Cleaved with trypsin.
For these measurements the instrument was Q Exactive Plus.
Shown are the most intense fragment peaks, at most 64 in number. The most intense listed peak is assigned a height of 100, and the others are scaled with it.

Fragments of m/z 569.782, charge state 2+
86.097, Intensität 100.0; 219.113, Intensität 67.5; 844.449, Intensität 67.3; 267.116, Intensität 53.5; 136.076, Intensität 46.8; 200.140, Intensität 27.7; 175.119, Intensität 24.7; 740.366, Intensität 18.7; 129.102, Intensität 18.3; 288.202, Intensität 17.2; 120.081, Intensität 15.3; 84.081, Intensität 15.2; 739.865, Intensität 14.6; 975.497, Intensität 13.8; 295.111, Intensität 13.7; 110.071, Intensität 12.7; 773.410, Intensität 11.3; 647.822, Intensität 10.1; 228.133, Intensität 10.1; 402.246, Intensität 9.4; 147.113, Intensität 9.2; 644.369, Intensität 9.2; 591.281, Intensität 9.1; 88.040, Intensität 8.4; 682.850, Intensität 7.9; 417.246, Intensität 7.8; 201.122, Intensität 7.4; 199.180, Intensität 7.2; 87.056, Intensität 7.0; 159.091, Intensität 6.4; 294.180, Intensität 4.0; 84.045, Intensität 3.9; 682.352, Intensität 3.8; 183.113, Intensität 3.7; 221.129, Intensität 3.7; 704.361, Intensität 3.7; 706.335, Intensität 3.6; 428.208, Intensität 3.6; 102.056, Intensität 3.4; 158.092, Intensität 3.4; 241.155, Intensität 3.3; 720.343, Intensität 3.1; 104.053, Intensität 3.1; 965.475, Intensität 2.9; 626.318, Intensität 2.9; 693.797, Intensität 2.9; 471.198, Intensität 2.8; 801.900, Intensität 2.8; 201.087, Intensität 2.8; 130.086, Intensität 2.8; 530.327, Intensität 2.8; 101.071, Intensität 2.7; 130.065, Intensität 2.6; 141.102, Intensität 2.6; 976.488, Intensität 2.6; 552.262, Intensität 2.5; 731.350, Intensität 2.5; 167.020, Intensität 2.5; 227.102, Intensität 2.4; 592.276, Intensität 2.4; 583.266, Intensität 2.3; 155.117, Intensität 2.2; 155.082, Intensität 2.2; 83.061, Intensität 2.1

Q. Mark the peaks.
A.
ion	m/z
y1 +R	175.119
y2 +L	288.202
y3 +E	417.246
y4 +L	530.327
y5 +N	644.369
y6 +E	773.410
y7 +A	844.449
y8 +M	975.497
b2 +YM	295.111
y1-NH3	158.092
a2	267.116
int NL-CO	200.140
int AE	201.087
int NL	228.133
immonium E-H2O	84.045
immonium L/I	86.097
immonium N	87.056
immonium E	102.056
immonium M	104.053
immonium Y	136.076

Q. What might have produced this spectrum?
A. YMAENLELR
How sure: high